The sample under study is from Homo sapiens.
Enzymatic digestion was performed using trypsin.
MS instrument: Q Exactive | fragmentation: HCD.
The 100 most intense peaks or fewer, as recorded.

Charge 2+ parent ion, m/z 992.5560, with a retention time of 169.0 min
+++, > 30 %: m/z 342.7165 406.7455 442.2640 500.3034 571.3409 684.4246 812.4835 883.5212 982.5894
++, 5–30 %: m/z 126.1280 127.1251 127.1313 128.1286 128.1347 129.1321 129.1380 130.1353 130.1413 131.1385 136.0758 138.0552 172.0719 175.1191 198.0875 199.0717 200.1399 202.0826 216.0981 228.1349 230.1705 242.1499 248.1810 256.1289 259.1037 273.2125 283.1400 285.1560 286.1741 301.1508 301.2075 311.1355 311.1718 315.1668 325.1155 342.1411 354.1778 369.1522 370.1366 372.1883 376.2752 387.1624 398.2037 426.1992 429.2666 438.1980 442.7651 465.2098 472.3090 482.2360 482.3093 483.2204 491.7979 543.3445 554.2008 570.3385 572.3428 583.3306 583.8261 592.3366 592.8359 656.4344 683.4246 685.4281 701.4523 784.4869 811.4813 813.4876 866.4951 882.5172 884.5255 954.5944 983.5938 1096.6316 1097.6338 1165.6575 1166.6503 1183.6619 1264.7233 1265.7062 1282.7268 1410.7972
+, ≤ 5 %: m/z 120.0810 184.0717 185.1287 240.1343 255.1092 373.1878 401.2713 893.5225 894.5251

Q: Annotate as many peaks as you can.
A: 883.52: b7 | 812.48: b6 | 571.34: b4 | 982.59: b8 | 684.42: b5 | 500.30: b3 | 230.17: cleaved tag | 1183.66: b10 | 1096.63: b9 | 429.27: b2 | 1165.66: b10-H2O | 372.19: internal-AVNS | 131.14: reporter | 301.21: b1 | 884.53: b7 13C | 813.49: b6 13C | 285.16: internal-AVN | 1264.72: b11-H2O | 283.14: internal-VNS-H2O | 130.14: reporter | 127.13: reporter | 1282.73: b11 | 172.07: internal-GN | 259.10: internal-SGN | 784.49: a6 | 129.14: reporter | 127.13: reporter | 228.13: internal-VQ | 126.13: reporter | 128.13: reporter | 983.59: b8 13C | 656.43: a5 | 301.15: internal-VNS | 128.13: reporter | 543.34: a4 | 130.14: reporter | 129.13: reporter | 202.08: internal-NS | 216.10: internal-QS | 685.43: b5 13C | 954.59: a8 | 242.15: internal-LQ | 200.14: internal-VQ-CO | 387.16: internal-QSGN | 1410.80: b12 | 1265.71: b11-NH3 | 572.34: b4 13C | 472.31: a3 | 273.21: a1 | 198.09: internal-QS-H2O | 866.50: b7-NH3 | 315.17: internal-SVQ | 1097.63: b9 13C | 184.07: internal-NS-H2O | 401.27: a2 | 373.19: internal-AVNS 13C | 185.13: y2-H2O

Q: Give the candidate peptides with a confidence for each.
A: [TMT6plex]-AQAALQAVNSVQSGNLAL (99%)

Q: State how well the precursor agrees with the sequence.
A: Since the calculated m/z is 992.5549, the error works out to +1.1 ppm.

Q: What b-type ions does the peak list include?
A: b1, b2, b3, b4, b5, b6, b7, b8, b9, b10, b11 and b12.

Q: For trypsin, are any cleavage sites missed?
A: It has none.